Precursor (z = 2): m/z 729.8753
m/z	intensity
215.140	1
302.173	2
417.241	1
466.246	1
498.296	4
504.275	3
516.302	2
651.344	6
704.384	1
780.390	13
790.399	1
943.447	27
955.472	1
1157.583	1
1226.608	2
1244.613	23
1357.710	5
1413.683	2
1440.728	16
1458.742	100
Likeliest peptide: TLSK[+86.0368]YEFSEIR [fairly high, 90%]
Formula: C66H103N15O22; Theoretical neutral mass: 1457.7402 Da; Mass error: -2.9 ppm; Cleavages seen: 8 of 10; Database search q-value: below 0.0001; Source protein: Protein disulfide isomerase Creld2 (Creld2, Q9CYA0); Species: Mus musculus; Observed mass: 1457.736 Da
Marked peaks: 215.140 b(2); 302.173 b(3); 417.241 y(3); 498.296 b(4)-H2O; 504.275 y(4); 516.302 b(4); 651.344 y(5); 780.390 y(6); 790.399 b(6)-H2O; 943.447 y(7); 955.472 b(7); 1157.583 y(8); 1226.608 y(9)-H2O; 1244.613 y(9); 1357.710 y(10); 1458.742 p

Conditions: Organism of origin: Mus musculus. For digestion, trypsin was used. Instrument of acquisition: timsTOF Pro. Fragment m/z values are singly charged equivalents where a charge could be assigned, and as recorded otherwise.